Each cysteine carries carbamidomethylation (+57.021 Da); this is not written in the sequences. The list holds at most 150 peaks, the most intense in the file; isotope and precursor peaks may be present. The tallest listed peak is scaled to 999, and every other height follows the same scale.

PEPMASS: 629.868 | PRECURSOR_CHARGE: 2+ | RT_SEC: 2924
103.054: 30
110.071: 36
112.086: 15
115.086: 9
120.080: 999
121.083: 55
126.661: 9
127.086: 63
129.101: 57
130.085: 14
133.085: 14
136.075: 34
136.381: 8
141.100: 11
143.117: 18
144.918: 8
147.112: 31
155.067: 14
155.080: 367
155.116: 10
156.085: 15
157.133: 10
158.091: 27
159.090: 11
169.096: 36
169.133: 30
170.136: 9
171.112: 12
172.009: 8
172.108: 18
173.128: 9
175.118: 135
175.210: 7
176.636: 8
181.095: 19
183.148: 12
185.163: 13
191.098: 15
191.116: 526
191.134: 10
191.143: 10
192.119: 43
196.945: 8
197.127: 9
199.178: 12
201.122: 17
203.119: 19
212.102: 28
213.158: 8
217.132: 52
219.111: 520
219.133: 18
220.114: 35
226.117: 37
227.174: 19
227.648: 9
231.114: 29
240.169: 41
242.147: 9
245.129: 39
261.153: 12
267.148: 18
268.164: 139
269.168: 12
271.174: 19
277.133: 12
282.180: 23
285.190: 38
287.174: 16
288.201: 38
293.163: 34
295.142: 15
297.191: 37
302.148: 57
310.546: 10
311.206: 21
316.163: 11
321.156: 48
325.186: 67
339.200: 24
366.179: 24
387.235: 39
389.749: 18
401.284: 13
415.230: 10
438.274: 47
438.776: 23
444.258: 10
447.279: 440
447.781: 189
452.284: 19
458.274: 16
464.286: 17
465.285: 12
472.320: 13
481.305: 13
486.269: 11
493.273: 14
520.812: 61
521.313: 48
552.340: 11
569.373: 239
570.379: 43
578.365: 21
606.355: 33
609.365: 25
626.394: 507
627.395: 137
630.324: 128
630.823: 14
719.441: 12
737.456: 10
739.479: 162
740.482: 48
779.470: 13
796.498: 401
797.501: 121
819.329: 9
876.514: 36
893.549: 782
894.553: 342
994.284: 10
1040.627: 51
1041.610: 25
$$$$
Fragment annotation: y(1) = 175.118, y(2) = 288.201, y(3) = 401.284, y(4) = 472.320, y(5) = 569.373, y(6) = 626.394, y(7) = 739.479, y(8) = 796.498, y(9) = 893.549, y(9)^2 = 447.279, y(10)^2 = 520.812, b(2) = 219.111, b(3) = 366.179, y(1)-17 = 158.091, y(2)-17 = 271.174, y(6)-17 = 609.365, y(8)-17 = 779.470, a(2) = 191.116, PG-28 internal = 127.086, PA-28 internal = 141.100, GI-28 internal = 143.117, PG internal = 155.080, PA internal = 169.096, GI internal = 171.112, LL-28 internal = 199.178, FP-28 internal = 217.132, GPA internal = 226.117, LL internal = 227.174, FP internal = 245.129, FF-28 internal = 267.148, PGI internal = 268.164, PAL internal = 282.180, FF internal = 295.142, FPG internal = 302.148, PGIG internal = 325.186, IGPA internal = 339.200, FPGI internal = 415.230, PGIGPA internal = 493.273, imm. R-17 = 112.086, imm. F = 120.080, imm. F M+1 = 121.083, PG internal M+1 = 156.085, a(2) M+1 = 192.119, b(2) M+1 = 220.114, PGI internal M+1 = 269.168, y(9)^2 M+1 = 447.781, y(10)^2 M+1 = 521.313, y(5) M+1 = 570.379, y(6) M+1 = 627.395, y(7) M+1 = 740.482, y(8) M+1 = 797.501, y(9) M+1 = 894.553
First choice: AFFPGIGPALLR 99%
Mods: none
Molecular formula: C62H95N15O13
Source protein: Carnitine:acyl carnitine antiporter (DASC09_011400, A0AAV5QHG9)
Precursor neutral mass: 1257.721 Da

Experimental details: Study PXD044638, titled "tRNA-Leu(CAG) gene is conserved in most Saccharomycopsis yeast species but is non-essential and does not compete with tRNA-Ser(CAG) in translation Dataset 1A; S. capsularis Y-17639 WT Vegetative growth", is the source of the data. The biological material was derived from Saccharomycopsis capsularis. Conditions of this sample: strain: NRRL Y-17639; genotype: wild type; material: cells; medium: YPD agar; time: vegetative growth, 3 days. The proteins underwent trypsin digestion. MS instrument: Q Exactive | fragmentation: HCD.